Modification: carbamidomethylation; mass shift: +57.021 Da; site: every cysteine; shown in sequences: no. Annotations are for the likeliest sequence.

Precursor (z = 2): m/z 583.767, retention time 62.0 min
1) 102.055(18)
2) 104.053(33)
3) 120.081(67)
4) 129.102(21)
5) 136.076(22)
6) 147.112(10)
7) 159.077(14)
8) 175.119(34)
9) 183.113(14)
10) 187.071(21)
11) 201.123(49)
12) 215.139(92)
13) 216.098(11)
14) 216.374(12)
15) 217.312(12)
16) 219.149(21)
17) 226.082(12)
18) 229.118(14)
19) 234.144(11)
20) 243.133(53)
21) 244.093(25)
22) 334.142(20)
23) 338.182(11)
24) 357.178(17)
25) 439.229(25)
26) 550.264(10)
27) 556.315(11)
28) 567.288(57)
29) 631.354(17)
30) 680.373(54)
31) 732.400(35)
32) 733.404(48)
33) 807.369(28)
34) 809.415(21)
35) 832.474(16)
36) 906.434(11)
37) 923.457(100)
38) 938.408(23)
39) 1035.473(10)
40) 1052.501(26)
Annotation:
m/z 147.112: y1
m/z 234.144: y2
m/z 807.369: y7
m/z 938.408: y8
m/z 229.118: b2
m/z 129.102: y1-H2O
m/z 102.055: a1
m/z 201.123: a2
m/z 104.053: imm(M)
Putative IDs:
1. EVMSDLEESK, probability 90%
Molecular formula: C47H79N11O21S
Monoisotopic mass: 1165.5173 Da
Share of listed intensity explained: 19%
Bonds covered: 4 of 9
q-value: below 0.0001
Protein: AMP deaminase 2 (AMPD2, Q01433)
Position in protein: 470-479

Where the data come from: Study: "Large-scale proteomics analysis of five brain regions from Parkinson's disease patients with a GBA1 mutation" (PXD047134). The biological source of the sample is Homo sapiens. Sample conditions: material: brain tissue; clinical group: control. Proteolysis was carried out with trypsin. How were the spectra acquired? On Q Exactive HF, using HCD.